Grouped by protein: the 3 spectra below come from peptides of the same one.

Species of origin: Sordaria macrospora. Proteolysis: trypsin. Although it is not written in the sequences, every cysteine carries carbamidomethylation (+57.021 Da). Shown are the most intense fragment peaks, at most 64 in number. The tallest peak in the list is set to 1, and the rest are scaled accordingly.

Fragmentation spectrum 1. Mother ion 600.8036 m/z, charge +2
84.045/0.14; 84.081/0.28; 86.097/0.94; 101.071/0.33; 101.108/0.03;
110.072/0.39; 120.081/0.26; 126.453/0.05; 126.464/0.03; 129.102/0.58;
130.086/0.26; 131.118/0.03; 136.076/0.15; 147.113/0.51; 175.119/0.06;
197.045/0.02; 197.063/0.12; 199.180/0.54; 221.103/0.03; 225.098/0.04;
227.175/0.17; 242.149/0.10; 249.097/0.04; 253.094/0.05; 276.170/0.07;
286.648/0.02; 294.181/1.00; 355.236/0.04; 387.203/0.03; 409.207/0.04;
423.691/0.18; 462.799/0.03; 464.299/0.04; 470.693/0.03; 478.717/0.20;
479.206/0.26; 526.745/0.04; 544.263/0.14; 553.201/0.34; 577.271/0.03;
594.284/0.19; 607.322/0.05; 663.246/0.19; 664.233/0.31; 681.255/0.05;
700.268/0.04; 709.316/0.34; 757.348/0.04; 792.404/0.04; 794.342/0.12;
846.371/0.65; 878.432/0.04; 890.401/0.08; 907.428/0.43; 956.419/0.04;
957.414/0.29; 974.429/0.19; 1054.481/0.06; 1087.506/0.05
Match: ILQHDNADFK
ID confidence: 0.99
Not ruled out: nothing close
Peaks accounted for:
84.045,Q-NH3 immonium
84.081,K-NH3 immonium
86.097,L/I immonium
101.071,Q immonium
101.108,K immonium
110.072,H immonium
120.081,F immonium
129.102,y1-H2O
130.086,y1-NH3
147.113,y1
199.180,a2
225.098,HD-CO internal
227.175,b2
242.149,LQ internal
253.094,HD internal
276.170,y2-H2O
294.181,y2
355.236,b3
409.207,y3
423.691,y7 2+
478.717,y8-H2O 2+
479.206,y8-NH3 2+
544.263,y9 2+
577.271,y5-NH3
594.284,y5
607.322,b5
709.316,y6
792.404,b7
846.371,y7
890.401,b8-NH3
907.428,b8
956.419,y8-H2O
957.414,y8-NH3
974.429,y8
1054.481,b9
1087.506,y9

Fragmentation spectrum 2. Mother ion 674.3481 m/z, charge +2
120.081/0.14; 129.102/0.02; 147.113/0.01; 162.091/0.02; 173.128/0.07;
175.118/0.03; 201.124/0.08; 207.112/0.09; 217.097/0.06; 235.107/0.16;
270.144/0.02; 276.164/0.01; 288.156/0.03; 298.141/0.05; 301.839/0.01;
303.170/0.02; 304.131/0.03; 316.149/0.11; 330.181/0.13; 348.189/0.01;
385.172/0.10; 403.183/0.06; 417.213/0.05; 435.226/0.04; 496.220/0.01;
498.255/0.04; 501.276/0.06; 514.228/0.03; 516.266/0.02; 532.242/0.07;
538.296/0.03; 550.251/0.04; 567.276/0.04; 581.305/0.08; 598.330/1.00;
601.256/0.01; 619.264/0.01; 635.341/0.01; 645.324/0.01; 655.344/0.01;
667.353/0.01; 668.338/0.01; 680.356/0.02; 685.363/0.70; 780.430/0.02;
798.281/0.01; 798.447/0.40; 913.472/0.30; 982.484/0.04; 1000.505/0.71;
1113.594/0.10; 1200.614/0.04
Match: FSISDLSPPQTR
ID confidence: 0.99
Not ruled out: nothing close
Peaks accounted for:
120.081,F immonium
173.128,SI-CO internal
175.118,y1
201.124,SI internal
207.112,a2
217.097,b2-H2O
235.107,b2
270.144,SIS-H2O internal
276.164,y2
288.156,SIS internal
298.141,ISD-H2O internal
316.149,ISD internal
330.181,b3-H2O
348.189,b3
403.183,SISD internal
417.213,b4-H2O
435.226,b4
501.276,y4
532.242,b5-H2O
550.251,b5
581.305,y5-NH3
598.330,y5
645.324,b6-H2O
667.353,y6-H2O
668.338,y6-NH3
685.363,y6
780.430,y7-H2O
798.447,y7
913.472,y8
982.484,y9-H2O
1000.505,y9
1113.594,y10
1200.614,y11

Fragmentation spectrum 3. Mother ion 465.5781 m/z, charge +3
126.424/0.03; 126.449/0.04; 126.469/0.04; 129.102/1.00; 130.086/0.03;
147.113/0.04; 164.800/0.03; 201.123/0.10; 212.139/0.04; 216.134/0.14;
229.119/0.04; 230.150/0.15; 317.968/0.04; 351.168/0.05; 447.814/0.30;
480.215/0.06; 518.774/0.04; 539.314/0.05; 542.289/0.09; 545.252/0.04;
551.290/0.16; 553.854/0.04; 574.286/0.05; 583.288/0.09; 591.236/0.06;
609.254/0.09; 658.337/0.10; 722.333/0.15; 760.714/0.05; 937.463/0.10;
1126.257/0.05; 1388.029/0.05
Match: TKEVSKLEEGM[+15.9949]K
ID confidence: 0.99
Not ruled out: nothing close
Peaks accounted for:
129.102,y1-H2O
130.086,y1-NH3
147.113,y1
212.139,b2-H2O
230.150,b2
351.168,y3
480.215,y4
518.774,y9 2+
542.289,b10-H2O 2+
545.252,y5-CH4SO
551.290,b10 2+
574.286,y10-H2O 2+
583.288,y10 2+
591.236,y5-H2O
609.254,y5
658.337,y6-CH4SO
722.333,y6
937.463,y8

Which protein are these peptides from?
Ppx/GppA phosphatase domain-containing protein (SMACR_04922, A0A8S8ZJN6).

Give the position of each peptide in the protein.
FSISDLSPPQTR (43-54), ILQHDNADFK (213-222), TKEVSKLEEGMK (223-234).

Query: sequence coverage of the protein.
Covered: 34 of 579 residues = 6%.